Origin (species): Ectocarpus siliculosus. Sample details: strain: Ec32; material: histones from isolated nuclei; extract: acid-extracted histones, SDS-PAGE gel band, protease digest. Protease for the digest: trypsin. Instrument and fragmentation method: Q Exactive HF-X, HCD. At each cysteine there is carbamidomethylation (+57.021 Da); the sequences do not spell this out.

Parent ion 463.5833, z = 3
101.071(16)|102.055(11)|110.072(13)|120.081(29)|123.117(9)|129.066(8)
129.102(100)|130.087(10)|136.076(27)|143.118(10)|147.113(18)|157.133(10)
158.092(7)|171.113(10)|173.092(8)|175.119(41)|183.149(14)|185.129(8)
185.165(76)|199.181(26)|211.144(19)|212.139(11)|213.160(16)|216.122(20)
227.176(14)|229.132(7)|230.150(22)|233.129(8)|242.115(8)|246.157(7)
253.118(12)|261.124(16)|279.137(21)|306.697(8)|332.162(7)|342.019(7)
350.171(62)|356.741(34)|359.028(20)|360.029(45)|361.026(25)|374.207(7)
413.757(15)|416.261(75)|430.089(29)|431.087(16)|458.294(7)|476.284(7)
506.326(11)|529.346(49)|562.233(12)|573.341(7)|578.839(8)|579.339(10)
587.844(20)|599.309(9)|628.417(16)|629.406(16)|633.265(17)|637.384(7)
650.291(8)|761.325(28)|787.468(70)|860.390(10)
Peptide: KDM(ox)GGGAQVLGLAR
Confidence: confident, 99%
Alternatives: none close
Formula: C57H101N19O19S | Mass error: +2.8 ppm | Bonds covered: 7 of 13 | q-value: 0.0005 | Protein's organism: Ectocarpus siliculosus | Precursor neutral mass: 1387.728 Da | Order not shown by the fragments: K1-G6, G11-L12
Fragment assignments:
416.261  y4
529.346  y5
175.119  y1
761.325  b8
633.265  b7
628.417  y6
101.071  immonium Q
562.233  b6
860.390  b9
246.157  y2
158.092  y1-NH3
229.132  y2-NH3